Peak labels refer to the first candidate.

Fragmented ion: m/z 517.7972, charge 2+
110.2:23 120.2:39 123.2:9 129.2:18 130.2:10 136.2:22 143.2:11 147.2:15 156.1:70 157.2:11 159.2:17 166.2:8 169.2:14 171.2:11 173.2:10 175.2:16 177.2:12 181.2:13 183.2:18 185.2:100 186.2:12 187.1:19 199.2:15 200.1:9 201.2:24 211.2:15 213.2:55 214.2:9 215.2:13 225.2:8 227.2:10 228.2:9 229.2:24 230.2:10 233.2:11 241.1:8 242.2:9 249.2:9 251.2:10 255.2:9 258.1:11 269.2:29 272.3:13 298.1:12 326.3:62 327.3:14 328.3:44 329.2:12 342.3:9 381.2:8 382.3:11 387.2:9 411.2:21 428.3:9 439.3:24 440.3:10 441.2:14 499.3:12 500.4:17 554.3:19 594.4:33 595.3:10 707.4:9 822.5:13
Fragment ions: 156.1 (y1), 269.2 (y2), 382.3 (y3), 249.2 (y4²⁺), 594.4 (y5), 707.4 (y6), 822.5 (y7), 213.2 (b2), 328.3 (b3), 251.2 (y2-H2O), 185.2 (a2), 110.2 (immonium H), 595.3 (y5 13C)
Candidates:
#1 VLDLPDLIH (confidence 0.99)
PTMs: none
Formula: C48H79N11O14
Calculated mass: 1033.5808 Da
Share of listed intensity explained: 36%
Bond coverage: 7 of 8
Protein: Transport and Golgi organization protein 1 isoform X1 (LOC412103, A0A7M7L661)
Organism: Apis mellifera
Residues whose order the peaks leave open: V1-L2

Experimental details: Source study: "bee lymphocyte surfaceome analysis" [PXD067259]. Source species: Apis mellifera. The sample: material: hemocytes; extract: cell-surface tryptic shaving peptides. Digestion: trypsin. MS2 spectra: HCD, acquired on Orbitrap Exploris 240. Fragment tolerance: 0.5 m/z.